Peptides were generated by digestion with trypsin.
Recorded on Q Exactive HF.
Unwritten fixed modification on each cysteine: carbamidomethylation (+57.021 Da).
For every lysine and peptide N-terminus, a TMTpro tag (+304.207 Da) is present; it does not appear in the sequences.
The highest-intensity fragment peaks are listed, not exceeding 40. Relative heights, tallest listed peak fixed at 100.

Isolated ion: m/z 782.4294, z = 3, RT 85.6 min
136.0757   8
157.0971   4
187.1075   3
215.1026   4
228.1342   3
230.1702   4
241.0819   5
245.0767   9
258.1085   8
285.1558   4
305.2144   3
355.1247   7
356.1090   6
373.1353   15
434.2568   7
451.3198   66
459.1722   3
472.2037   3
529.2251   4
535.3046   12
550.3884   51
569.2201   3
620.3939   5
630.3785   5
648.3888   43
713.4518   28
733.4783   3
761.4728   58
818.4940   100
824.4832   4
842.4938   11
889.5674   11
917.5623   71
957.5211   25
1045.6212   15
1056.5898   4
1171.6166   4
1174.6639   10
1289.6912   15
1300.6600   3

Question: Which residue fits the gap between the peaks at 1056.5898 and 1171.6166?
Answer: The gap comes to 115.0268. The residue that fits is aspartate (D), residue mass 115.0269.

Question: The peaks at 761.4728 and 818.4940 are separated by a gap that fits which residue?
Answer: Measured gap 57.0212 versus residue mass 57.0215: a match to glycine (G).

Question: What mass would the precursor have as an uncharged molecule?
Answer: It is 2344.266 Da, since (m/z − 1.00728) × 3 gives that value.

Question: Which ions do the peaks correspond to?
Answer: 451.3198 -> y1, 550.3884 -> y2, 713.4518 -> y3, 842.4938 -> y4, 957.5211 -> y5, 1056.5898 -> y6, 1171.6166 -> y7, 1300.6600 -> y8, 434.2568 -> b1, 535.3046 -> b2, 648.3888 -> b3, 761.4728 -> b4, 818.4940 -> b5, 917.5623 -> b6, 1045.6212 -> b7, 1174.6639 -> b8, 1289.6912 -> b9, 824.4832 -> y4-H2O, 630.3785 -> b3-H2O, 620.3939 -> a3, 733.4783 -> a4, 889.5674 -> a6, 157.0971 -> int GV, 187.1075 -> int DV-CO, 215.1026 -> int DV, 228.1342 -> int VQ, 245.0767 -> int ED, 258.1085 -> int QE, 285.1558 -> int GVQ, 355.1247 -> int QED-H2O, 373.1353 -> int QED, 459.1722 -> int EDVD, 472.2037 -> int VQED, 136.0757 -> imm Y, 305.2144 -> whole tag

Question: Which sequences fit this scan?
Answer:
1) ETLLGVQEDVDEYVK: 0.99

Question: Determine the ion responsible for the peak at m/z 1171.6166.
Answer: Ion y7 is the peak at m/z 1171.6166: the last 7 residues (DVDEYVK), charge 1+.